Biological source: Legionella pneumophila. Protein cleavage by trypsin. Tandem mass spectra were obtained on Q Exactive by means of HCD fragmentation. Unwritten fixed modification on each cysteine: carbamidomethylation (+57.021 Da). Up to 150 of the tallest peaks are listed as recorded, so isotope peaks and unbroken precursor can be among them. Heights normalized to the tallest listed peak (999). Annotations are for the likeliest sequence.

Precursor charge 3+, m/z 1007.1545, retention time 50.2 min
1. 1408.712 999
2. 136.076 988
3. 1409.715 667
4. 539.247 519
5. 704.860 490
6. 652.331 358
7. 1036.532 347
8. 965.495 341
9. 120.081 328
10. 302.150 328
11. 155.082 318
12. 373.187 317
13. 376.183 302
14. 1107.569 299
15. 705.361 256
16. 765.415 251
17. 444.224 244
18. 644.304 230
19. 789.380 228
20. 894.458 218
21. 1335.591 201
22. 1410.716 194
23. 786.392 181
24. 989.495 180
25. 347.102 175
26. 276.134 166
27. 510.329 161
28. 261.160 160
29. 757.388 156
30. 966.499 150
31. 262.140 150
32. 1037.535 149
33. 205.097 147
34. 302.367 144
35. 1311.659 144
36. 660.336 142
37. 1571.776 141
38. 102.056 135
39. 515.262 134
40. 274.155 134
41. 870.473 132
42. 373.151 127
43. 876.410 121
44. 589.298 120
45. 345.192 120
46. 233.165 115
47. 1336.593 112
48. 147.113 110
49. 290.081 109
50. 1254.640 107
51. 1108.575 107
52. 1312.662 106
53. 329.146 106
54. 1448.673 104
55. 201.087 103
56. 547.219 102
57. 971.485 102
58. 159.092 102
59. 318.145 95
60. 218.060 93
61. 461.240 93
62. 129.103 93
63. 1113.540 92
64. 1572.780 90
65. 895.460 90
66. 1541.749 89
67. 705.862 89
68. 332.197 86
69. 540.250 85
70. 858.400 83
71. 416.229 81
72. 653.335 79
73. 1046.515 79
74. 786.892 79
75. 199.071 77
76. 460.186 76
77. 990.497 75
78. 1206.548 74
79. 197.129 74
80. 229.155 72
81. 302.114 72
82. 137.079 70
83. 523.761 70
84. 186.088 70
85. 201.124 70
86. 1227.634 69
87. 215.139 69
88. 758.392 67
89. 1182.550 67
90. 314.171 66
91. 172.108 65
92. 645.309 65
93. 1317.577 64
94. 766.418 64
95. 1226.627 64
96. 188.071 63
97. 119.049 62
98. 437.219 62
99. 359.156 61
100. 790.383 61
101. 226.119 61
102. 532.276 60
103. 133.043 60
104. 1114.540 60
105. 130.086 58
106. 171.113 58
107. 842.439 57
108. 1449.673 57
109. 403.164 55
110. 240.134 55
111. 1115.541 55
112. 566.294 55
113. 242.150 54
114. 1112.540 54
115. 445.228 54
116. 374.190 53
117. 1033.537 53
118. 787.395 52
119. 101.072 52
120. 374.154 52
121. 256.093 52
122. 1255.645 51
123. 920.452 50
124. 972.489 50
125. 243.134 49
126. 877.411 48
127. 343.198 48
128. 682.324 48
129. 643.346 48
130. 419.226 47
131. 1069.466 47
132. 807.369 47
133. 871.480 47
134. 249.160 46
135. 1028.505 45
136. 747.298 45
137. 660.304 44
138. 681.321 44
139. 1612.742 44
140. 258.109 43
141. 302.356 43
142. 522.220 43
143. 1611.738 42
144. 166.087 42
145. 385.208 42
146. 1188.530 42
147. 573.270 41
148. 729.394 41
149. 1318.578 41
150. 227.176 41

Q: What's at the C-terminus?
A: Lysine, written K.

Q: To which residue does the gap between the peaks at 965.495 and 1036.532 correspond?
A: The match is alanine (A): gap 71.037, residue mass 71.037.

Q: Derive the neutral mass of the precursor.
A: The calculation (m/z − 1.00728) × 3 returns 3018.442 Da.

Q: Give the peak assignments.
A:
- Q immonium, 101.07
- E immonium, 102.06
- F immonium, 120.08
- y1-H2O, 129.10
- y1-NH3, 130.09
- C(cam) immonium, 133.04
- Y immonium, 136.08
- Y immonium isotope, 137.08
- y1, 147.11
- internal-PG, 155.08
- internal-LG, 171.11
- internal-AE, 201.09
- internal-SL, 201.12
- internal-GF, 205.10
- internal-EI-CO, 215.14
- internal-GC, 218.06
- internal-IL, 227.18
- a2, 233.17
- internal-EI, 243.13
- internal-EQ, 258.11
- b2, 261.16
- y2, 262.14
- internal-GFA, 276.13
- internal-CE, 290.08
- internal-PGF, 302.15
- internal-LAE, 314.17
- internal-YPG, 318.15
- internal-AEQ, 329.15
- b3, 332.20
- internal-GCE, 347.10
- y3-NH3, 359.16
- internal-PGFA, 373.19
- internal-PGFA isotope, 374.19
- y3, 376.18
- internal-AAEI, 385.21
- internal-CEI, 403.16
- internal-PGFAA, 444.22
- internal-PGFAA isotope, 445.23
- internal-LGCE, 460.19
- b4, 461.24
- internal-PGFAAA, 515.26
- y4-NH3, 522.22
- y4, 539.25
- y4 isotope, 540.25
- b5, 589.30
- y5, 652.33
- y5 isotope, 653.34
- b6, 660.34
- y13²⁺, 704.86
- y13²⁺ isotope, 705.36
- y13²⁺ 2nd isotope, 705.86
- y6, 765.42
- y6 isotope, 766.42
- y14²⁺, 786.39
- y14²⁺ isotope, 786.89
- y14²⁺ 2nd isotope, 787.40
- b7, 789.38
- b7 isotope, 790.38
- b8-H2O, 858.40
- b8, 876.41
- b8 isotope, 877.41
- y7, 894.46
- y7 isotope, 895.46
- y8, 965.50
- y8 isotope, 966.50
- b9-H2O, 971.49
- b9-H2O isotope, 972.49
- b9, 989.50
- b9 isotope, 990.50
- b10-H2O, 1028.51
- y9, 1036.53
- y9 isotope, 1037.54
- b10, 1046.52
- y10, 1107.57
- y10 isotope, 1108.58
- b11-H2O, 1188.53
- b11, 1206.55
- y11, 1254.64
- y11 isotope, 1255.65
- y12, 1311.66
- y12 isotope, 1312.66
- b12-H2O, 1317.58
- b12-H2O isotope, 1318.58
- b12, 1335.59
- b12 isotope, 1336.59
- y13, 1408.71
- y13 isotope, 1409.72
- y13 2nd isotope, 1410.72
- b13, 1448.67
- b13 isotope, 1449.67
- y14, 1571.78
- y14 isotope, 1572.78
- b14, 1611.74
- b14 isotope, 1612.74

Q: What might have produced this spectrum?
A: {"FLAEQAESLGCEIYPGFAAAEILYNDK": 0.99}
Probable co-eluting peptide: WDAVNAELGQFVDFSANK (2+), giving b2 302.11, b3 373.15, y4 419.23, y5 566.29, y6 681.32, y10 1112.54